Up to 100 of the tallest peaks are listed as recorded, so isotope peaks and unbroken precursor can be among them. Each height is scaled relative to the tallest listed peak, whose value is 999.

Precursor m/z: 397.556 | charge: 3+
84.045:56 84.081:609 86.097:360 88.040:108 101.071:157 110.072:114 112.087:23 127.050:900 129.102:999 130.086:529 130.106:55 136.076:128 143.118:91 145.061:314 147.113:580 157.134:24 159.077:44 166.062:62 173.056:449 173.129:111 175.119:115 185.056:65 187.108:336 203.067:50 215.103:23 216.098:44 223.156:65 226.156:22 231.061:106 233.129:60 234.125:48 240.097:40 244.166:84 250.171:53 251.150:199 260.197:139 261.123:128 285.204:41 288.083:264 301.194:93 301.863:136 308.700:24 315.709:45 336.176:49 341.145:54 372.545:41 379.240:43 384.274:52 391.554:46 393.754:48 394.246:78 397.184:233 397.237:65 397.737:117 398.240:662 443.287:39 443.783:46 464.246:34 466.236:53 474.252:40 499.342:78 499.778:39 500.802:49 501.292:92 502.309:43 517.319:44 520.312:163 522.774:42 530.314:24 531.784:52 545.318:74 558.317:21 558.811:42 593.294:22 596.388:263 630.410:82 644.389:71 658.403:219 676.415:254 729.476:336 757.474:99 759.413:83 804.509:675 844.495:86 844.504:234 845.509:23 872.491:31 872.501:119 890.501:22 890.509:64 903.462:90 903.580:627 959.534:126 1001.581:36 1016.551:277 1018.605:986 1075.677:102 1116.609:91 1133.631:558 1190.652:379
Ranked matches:
* GDDVKRPYIK | confident
Elemental formula: C53H87N15O16 | Calculated monoisotopic mass: 1189.6455 Da | Share of listed intensity explained: 60% | Cleavages seen: 8 of 9 | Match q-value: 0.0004 | Precursor neutral mass: 1189.646 Da
Ions assigned:
immonium K-NH3	84.081
immonium L/I	86.097
immonium D	88.040
immonium R-NH3	112.087
y1-H2O	129.102
y1-NH3	130.086
y1-H2O 13C	130.106
immonium Y	136.076
a2	145.061
y1	147.113
b2	173.056
DV-CO internal	187.108
DD-CO internal	203.067
DV internal	215.103
DD internal	231.061
PY-CO internal	233.129
y2	260.197
PY internal	261.123
KR internal	285.204
b3	288.083
y7 3+	301.863
b6 2+	336.176
VKR internal	384.274
precursor-H2O 3+	391.554
y6-NH3 2+	394.246
y7-NH3 2+	443.783
b8 2+	466.236
y8-H2O 2+	500.802
y8-NH3 2+	501.292
y4	520.312
b9 2+	522.774
KRPY internal	545.318
y9-H2O 2+	558.317
y9-NH3 2+	558.811
y5	676.415
y6	804.509
y7	903.580
y8-NH3	1001.581
y8	1018.605
y9-NH3	1116.609
y9	1133.631
precursor	1190.652

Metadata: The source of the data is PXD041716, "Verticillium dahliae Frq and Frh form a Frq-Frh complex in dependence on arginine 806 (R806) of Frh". Sample source (organism): Verticillium dahliae JR2. Sample details: strain: JR2; material: mycelium; medium: simulated xylem medium; time: 2 days; extract: GFP pull-down eluate. Proteolysis: trypsin. Instrument: Q Exactive HF. Fragment peaks have been charge-reduced to 1+ wherever their charge could be determined.